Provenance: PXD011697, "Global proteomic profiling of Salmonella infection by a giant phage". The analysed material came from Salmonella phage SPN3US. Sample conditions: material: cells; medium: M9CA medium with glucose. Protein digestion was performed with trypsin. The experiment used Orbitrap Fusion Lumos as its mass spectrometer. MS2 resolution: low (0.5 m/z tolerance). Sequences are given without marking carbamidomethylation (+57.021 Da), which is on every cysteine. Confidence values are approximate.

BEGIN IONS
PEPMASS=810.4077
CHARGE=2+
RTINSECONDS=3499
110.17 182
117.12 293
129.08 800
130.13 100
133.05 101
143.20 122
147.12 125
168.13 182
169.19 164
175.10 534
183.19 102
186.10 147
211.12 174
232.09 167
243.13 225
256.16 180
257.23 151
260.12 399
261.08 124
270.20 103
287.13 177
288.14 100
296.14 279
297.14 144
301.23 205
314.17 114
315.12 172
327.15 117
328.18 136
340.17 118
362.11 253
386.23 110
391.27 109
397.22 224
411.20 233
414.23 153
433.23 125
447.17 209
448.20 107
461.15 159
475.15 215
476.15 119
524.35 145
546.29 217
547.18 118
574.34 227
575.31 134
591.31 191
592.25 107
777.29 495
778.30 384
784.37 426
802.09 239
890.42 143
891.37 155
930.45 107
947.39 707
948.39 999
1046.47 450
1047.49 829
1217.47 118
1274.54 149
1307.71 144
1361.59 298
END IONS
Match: VCSGGIVGLGETVTDR - 99%
Modifications: only the fixed ones | Formula: C66H114N20O25S | Share of listed intensity explained: 28% | Observed mass: 1618.801 Da
Assigned peaks: y1 (175.10); y3 (391.27); y5 (591.31); y7 (777.29); y8 (890.42); y9 (947.39); y10 (1046.47); b2 (260.12); b5 (461.15); b6 (574.34); y9-NH3 (930.45); b4-H2O (386.23); a2 (232.09); a5 (433.23); a6 (546.29)